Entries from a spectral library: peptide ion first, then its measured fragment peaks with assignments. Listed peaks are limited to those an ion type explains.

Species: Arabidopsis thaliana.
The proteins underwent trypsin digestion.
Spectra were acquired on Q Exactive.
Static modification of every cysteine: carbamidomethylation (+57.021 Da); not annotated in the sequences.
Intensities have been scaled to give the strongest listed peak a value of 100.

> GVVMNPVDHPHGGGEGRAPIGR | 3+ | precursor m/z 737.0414
157.097  32 b2
157.109  5 y1-H2O
175.119  4 y1
203.121  9 int VM-CO
211.144  22 int PI
231.115  10 int VM
235.119  9 int HP
246.089  13 int MN
256.165  100 b3
312.155  6 int PVD
345.158  10 int VMN
363.721  5 y7²⁺
387.204  13 b4
442.277  4 y4
484.223  6 b5-NH3
501.248  6 b5
513.314  10 y5
582.300  7 y12²⁺
630.831  24 y13²⁺
690.856  6 y14-NH3²⁺
699.361  51 y14²⁺
726.439  4 y7
756.877  8 y15²⁺
806.404  4 y16²⁺
854.934  53 y17²⁺
903.442  6 y18-NH3²⁺
911.952  13 y18²⁺
912.455  17 y18²⁺ M+1
949.448  8 b9
968.968  5 y19-NH3²⁺
977.468  10 y19²⁺
1260.652  5 y13
How sure: very strong, 99%